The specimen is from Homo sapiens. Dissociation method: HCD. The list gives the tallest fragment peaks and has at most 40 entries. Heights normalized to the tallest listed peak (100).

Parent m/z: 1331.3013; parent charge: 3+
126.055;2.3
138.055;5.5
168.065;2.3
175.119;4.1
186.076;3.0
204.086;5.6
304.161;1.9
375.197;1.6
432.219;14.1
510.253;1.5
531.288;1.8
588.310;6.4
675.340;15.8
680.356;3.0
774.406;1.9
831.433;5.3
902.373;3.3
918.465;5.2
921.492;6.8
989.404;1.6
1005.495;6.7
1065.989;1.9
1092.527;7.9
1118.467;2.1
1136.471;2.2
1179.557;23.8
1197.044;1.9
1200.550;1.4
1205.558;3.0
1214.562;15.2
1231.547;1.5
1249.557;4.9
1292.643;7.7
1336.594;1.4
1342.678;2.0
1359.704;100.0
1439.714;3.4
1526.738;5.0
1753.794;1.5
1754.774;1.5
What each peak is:
mz,ion
175.119,y1 +R
304.161,y2 +E
375.197,y3 +A
432.219,y4 +G
531.288,y5 +V
588.310,y6 +G
675.340,y7 +S
774.406,y8 +V
831.433,y9 +G
918.465,y10 +S
1005.495,y11 +S
1092.527,y12 +S
1179.557,y13 +S
1292.643,y14 +I
1439.714,y15 +F
1526.738,y16 +S
Plausible peptides:
#1 SN(+0.98)ASVSSSLSLASQKDC(+57.02)LAPSTLC(+57.02)SFISSSSGVSGVGAER	tentative
#2 SNASVSSSLSLASQ(+0.98)KDC(+57.02)LAPSTLC(+57.02)SFISSSSGVSGVGAER	doubtful
#3 SNASVSSSLSLASQKDC(+57.02)LAPSTLC(+57.02)SFISSSSGVSGVGAER via the M+1 peak	doubtful
Organism: Homo sapiens | Precursor neutral mass: 3990.882 Da